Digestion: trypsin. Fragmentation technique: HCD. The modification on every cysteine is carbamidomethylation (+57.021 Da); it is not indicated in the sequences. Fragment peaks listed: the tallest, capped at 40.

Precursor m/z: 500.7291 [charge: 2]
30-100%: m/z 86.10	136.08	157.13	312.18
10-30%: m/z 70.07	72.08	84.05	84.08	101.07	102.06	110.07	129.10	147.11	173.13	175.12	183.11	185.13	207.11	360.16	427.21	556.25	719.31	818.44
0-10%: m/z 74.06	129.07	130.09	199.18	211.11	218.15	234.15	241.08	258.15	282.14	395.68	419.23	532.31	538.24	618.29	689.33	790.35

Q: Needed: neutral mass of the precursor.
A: M = (m/z − 1.00728) × 2 = 999.444 Da.

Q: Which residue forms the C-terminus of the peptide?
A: Arginine [R].

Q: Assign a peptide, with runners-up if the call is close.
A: (-17.03)-QVAYEDHR
Match confidence: 99%

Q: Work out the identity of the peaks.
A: imm(V) = 72.08, a1 = 84.05, imm(Q) = 101.07, imm(E) = 102.06, imm(H) = 110.07, imm(Y) = 136.08, y1 = 175.12, a2 = 183.11, b2 = 211.11, b3 = 282.14, y2 = 312.18, y5²⁺ = 360.16, y6²⁺ = 395.68, y3 = 427.21, y4-H2O = 538.24, y4 = 556.25, y5 = 719.31, y6 = 790.35

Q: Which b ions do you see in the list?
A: b2 and b3.

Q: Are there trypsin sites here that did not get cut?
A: No.

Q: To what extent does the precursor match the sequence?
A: A theoretical m/z of 500.7278 puts the error at +2.6 ppm.